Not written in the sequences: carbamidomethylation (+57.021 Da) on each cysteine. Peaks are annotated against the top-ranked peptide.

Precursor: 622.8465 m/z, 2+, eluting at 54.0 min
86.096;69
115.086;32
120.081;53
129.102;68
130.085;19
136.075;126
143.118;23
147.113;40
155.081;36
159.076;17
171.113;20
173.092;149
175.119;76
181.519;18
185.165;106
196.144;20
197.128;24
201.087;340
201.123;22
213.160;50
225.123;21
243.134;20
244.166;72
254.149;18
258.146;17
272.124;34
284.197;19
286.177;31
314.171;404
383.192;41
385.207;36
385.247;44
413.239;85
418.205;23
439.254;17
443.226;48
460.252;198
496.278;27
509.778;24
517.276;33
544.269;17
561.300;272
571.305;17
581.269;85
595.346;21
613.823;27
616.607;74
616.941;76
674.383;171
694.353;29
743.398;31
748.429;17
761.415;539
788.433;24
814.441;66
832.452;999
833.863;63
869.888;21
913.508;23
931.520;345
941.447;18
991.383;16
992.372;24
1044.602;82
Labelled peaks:
86.10,L/I immonium
143.12,internal VA-CO
159.08,internal AS
171.11,internal VA
173.09,a2
175.12,y1
185.17,internal LV-CO
201.09,b2
201.12,internal SL
213.16,internal LV
225.12,internal EL-H2O
243.13,internal EL
258.15,internal VAS
284.20,internal LVA
286.18,a3
314.17,b3
385.25,a4
413.24,b4
443.23,y4-NH3
460.25,y4
544.27,y5-NH3
561.30,y5
571.31,b6
674.38,y6
743.40,y7-H2O
761.42,y7
814.44,y8-H2O
832.45,y8
913.51,y9-H2O
931.52,y9
1044.60,y10
Peptide call: AELVASLTPTSR
Confidence: 99%
Modified residues: none
Monoisotopic mass: 1243.6772 Da
Backbone bonds with an ion: 8 of 11
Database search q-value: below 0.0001
Precursor neutral mass: 1243.678 Da

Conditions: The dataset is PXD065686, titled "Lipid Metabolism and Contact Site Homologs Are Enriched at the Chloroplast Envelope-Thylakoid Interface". Material from Lathyrus oleraceus was analysed. Sample details: material: chloroplast membrane fraction; extract: sucrose gradient membrane fraction, in-gel tryptic digest. Digestion of the proteins employed trypsin. The mass spectrometer used for acquisition was Orbitrap Eclipse.